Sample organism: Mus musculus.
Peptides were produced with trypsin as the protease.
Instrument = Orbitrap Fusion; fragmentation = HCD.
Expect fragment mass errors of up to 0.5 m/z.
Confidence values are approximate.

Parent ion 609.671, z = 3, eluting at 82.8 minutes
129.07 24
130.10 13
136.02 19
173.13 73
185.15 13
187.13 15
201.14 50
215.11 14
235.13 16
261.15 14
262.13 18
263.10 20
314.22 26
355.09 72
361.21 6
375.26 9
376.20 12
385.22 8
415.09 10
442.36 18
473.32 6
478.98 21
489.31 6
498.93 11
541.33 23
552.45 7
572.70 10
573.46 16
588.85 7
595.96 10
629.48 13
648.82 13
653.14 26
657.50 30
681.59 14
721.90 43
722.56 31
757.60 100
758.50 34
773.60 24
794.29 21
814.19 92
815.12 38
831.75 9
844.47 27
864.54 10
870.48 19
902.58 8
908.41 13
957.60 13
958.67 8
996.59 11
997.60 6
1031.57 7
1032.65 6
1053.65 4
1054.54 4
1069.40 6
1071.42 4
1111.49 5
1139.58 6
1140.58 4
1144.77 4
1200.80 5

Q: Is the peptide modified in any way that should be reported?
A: No modifications to list.

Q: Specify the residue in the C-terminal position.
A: Residue: lysine (K).

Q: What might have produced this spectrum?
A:
- SLLAEIEDLRAQINGGK, 99%

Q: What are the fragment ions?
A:
- 129.07: y1-H2O
- 173.13: a2
- 187.13: y2-NH3
- 201.14: b2
- 261.15: y3
- 314.22: b3
- 375.26: y4
- 385.22: b4
- 478.98: y9++
- 657.50: y12++
- 721.90: y13++
- 757.60: y14++
- 814.19: y15++
- 870.48: y16++
- 1053.65: y10-H2O
- 1071.42: y10
- 1200.80: y11

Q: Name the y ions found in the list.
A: y3, y4, y9, y10, y11, y12, y13, y14, y15 and y16.

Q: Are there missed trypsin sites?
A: The peptide has 1, after R10.